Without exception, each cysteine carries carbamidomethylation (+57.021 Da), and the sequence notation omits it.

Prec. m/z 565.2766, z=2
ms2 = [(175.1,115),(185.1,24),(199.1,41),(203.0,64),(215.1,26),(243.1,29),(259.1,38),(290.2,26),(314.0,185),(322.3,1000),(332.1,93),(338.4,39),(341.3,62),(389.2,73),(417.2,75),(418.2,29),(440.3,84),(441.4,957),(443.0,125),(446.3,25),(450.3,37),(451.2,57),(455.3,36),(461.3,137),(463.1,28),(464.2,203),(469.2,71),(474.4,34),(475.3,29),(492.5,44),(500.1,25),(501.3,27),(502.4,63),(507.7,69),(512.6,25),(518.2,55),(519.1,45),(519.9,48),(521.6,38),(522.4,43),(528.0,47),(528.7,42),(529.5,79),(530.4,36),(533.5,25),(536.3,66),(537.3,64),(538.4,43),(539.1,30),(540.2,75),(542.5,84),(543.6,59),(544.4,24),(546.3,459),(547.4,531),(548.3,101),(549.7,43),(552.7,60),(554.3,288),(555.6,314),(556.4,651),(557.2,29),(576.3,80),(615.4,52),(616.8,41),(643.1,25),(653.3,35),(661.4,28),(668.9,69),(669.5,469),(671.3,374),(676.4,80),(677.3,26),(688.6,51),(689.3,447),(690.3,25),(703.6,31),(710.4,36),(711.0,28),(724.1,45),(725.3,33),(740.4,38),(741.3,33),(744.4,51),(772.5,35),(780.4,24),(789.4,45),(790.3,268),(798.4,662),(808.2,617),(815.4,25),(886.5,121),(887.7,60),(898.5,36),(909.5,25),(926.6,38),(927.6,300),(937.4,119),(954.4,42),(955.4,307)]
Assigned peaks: [(175.1, "a2"), (185.1, "b2-H2O"), (203.0, "b2"), (314.0, "b3-H2O"), (332.1, "b3"), (441.4, "y3"), (461.3, "b4"), (464.2, "y7 2+"), (554.3, "y4"), (556.4, "precursor-H2O 2+"), (576.3, "b5"), (669.5, "y5"), (671.3, "b6-H2O"), (689.3, "b6"), (690.3, "b6 isotope"), (798.4, "y6"), (909.5, "y7-H2O"), (927.6, "y7")]
Putative peptide: DSEEDILFR[Label:13C(6)] (0.99)
Mods: a heavy SILAC label on R9; Error: -0.7 ppm; Matched intensity: 42%; Bonds covered: 5 of 8; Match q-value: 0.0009; From protein: Nucleolar GTP-binding protein 2 (NOG2, P53742); Observed mass: 1128.539 Da

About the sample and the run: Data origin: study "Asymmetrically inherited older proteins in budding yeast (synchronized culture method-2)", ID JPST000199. Biological source: Saccharomyces cerevisiae. Experimental condition: run type: fraction series; material: daughter cells; time: one synchronized cell cycle from virgin G1 cells; fraction: 1. The digestion used trypsin. For these measurements the instrument was LTQ Orbitrap. Expect fragment mass errors of up to 0.5 m/z.